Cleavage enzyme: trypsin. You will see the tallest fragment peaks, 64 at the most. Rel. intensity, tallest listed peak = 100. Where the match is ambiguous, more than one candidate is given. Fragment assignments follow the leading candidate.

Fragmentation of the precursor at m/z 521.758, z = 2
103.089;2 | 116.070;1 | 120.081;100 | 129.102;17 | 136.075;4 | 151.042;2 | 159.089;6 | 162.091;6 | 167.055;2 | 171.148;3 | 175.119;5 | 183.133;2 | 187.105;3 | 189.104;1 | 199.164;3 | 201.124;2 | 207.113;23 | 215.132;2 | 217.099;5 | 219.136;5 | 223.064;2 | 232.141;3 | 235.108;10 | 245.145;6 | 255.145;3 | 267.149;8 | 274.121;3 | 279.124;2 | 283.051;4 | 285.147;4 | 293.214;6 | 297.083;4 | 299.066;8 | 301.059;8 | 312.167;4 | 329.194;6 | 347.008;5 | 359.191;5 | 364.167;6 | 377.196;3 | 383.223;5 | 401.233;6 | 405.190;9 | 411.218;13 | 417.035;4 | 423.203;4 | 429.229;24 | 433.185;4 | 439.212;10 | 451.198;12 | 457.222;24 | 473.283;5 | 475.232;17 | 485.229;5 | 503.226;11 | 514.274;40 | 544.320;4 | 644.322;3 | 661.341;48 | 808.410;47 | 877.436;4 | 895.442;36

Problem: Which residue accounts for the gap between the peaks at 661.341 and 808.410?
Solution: Taking the difference yields 147.069, in agreement with phenylalanine (F), residue mass 147.068.

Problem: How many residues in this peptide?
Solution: Residue count: 9.

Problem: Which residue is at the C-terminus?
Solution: R, that is, arginine.

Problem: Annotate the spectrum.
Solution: 175.12 (y1), 329.19 (y3), 514.27 (y5), 661.34 (y6), 808.41 (y7), 895.44 (y8), 235.11 (b2), 255.15 (y2-NH3), 312.17 (y3-NH3), 877.44 (y8-H2O), 217.10 (b2-H2O), 364.17 (b3-H2O), 207.11 (a2), 120.08 (imm(F))

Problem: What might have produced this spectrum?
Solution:
#1 FSFFGQGPR [almost certain]

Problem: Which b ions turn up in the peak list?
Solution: b2.

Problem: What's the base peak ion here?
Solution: m/z 120.081 is assigned as imm(F), that is, the immonium ion of phenylalanine.